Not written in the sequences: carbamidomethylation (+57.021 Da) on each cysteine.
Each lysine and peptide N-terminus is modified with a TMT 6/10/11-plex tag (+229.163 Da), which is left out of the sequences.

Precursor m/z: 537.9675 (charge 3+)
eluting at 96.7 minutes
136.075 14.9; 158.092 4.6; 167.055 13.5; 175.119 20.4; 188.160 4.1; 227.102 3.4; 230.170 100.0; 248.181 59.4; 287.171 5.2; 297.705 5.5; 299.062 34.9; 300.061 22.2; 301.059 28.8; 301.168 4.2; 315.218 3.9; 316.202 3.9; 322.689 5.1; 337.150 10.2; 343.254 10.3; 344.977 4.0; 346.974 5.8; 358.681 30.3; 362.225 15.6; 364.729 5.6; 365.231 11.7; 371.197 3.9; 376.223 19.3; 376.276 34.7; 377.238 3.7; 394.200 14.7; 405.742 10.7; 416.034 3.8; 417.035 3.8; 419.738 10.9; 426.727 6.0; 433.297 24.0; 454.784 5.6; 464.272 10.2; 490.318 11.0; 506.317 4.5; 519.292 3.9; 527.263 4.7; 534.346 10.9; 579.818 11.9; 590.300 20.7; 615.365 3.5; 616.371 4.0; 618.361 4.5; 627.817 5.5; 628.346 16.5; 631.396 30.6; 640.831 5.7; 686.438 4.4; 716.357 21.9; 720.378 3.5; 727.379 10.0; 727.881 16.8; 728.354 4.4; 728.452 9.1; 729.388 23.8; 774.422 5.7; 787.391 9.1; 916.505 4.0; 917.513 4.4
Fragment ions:
mz,ion
230.170,tag ion
301.168,b3++
316.202,y4++
358.681,b4++
364.729,y5++
376.276,y1
377.238,b1
394.200,b5++
464.272,b2
534.346,y3
631.396,y4
716.357,b4
728.452,y5
787.391,b5
Best match: FSHDAPPPGTK, almost certain
Modifications: only the fixed ones
Share of listed intensity explained: 35%
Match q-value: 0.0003
Source protein: Chromatin-remodeling ATPase INO80 (INO80, Q9ULG1)

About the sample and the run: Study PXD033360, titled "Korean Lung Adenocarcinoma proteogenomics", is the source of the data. The sample was obtained from Homo sapiens. Sample details: material: lung tissue; clinical group: never-smoker lung adenocarcinoma without EGFR or ALK alteration; extract: tryptic peptides, high-pH reversed-phase fraction, global proteome; fraction: 21. Protein digestion was performed with trypsin. The peptide ions were fragmented by HCD; the mass spectrometer was Q Exactive.